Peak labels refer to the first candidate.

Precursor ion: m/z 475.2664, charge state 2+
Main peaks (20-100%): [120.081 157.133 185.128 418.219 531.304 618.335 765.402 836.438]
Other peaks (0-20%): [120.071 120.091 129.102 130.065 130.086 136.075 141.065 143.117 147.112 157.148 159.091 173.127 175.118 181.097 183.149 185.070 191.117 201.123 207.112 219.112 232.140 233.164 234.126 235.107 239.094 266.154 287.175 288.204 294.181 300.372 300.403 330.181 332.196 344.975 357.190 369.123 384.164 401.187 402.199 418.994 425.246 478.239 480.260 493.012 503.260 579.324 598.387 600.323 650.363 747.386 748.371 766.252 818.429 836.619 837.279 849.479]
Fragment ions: 175.118 -> y1, 232.140 -> y2, 418.219 -> y3, 531.304 -> y4, 266.154 -> y4 2+, 618.335 -> y5, 765.402 -> y6, 836.438 -> y7, 185.128 -> b2, 332.196 -> b3, 600.323 -> y5-H2O, 747.386 -> y6-H2O, 748.371 -> y6-NH3, 818.429 -> y7-H2O, 157.133 -> a2, 173.127 -> SI-CO internal, 191.117 -> AF-CO internal, 201.123 -> SI internal, 207.112 -> FS-CO internal, 219.112 -> AF internal, 235.107 -> FS internal, 357.190 -> IWG internal, 120.081 -> immonium F, 159.091 -> immonium W
Best candidate: IAFSIWGR
Certainty: 0.99
Mods: none
Chemical formula: C46H68N12O10
Error: +0.1 ppm
Intensity explained: 80%
Precursor neutral mass: 948.518 Da

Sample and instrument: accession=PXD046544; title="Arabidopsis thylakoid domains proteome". Sample species: Arabidopsis thaliana. The sample: strain: Col-0; genotype: wild type; material: thylakoid grana fraction. Peptides were generated by digestion with trypsin. Peptides were fragmented with HCD and the spectra were recorded on Q Exactive.